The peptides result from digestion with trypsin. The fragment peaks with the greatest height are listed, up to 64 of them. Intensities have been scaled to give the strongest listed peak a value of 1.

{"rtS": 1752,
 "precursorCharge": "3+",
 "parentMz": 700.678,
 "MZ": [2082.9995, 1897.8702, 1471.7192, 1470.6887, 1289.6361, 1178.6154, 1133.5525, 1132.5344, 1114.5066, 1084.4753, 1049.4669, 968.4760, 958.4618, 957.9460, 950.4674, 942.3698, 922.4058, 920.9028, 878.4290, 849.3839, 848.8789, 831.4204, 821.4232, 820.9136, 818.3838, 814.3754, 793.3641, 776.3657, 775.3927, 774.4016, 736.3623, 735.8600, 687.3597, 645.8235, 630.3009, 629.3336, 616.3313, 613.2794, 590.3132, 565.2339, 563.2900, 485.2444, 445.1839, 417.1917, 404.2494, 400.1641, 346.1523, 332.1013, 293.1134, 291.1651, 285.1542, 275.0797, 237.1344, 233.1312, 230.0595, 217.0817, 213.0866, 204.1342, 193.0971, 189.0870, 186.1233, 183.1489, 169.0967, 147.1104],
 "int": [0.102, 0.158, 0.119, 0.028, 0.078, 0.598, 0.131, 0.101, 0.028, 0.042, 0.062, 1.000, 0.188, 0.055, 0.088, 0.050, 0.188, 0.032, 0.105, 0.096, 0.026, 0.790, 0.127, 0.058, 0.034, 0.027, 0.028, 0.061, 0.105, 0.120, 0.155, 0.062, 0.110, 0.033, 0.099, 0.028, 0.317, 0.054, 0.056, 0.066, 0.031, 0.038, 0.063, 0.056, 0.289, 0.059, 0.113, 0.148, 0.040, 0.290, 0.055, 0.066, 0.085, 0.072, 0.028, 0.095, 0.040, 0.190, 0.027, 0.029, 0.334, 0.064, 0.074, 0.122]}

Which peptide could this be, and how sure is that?
GKC[Carbamidomethyl]NGIYEPIHGSAPDISGK
Certainty: very high, 99%

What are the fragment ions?
y10 at 968.4760; y9 at 831.4204; y12 at 1178.6154; b2 at 186.1233; y6 at 616.3313; y3 at 291.1651; y4 at 404.2494; y2 at 204.1342; b8 at 922.4058; y18-17 at 1897.8702; C[Carbamidomethyl]NG internal at 332.1013; y1 at 147.1104; y8 at 774.4016; b3 at 346.1523; y7 at 687.3597; b10 at 1132.5344; b6 at 630.3009; y10-18 at 950.4674; y13-18 at 1289.6361; b2-17 at 169.0967; C[Carbamidomethyl]N internal at 275.0797; C[Carbamidomethyl]NGI internal at 445.1839; y14^2+ at 735.8600; y16^2+ at 820.9136; y18^2+ at 957.9460; NGI internal at 285.1542; b6-17 at 613.2794; PD internal at 213.0866; YE internal at 293.1134; y13-17^2+ at 645.8235; PIHGSA internal at 563.2900; b7 at 793.3641; b16^2+ at 848.8789

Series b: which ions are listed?
b2, b3, b6, b7, b8, b10 and b16.

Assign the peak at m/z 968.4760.
The peak at m/z 968.4760 belongs to y10, i.e. the last 10 residues (HGSAPDISGK), charge 1+.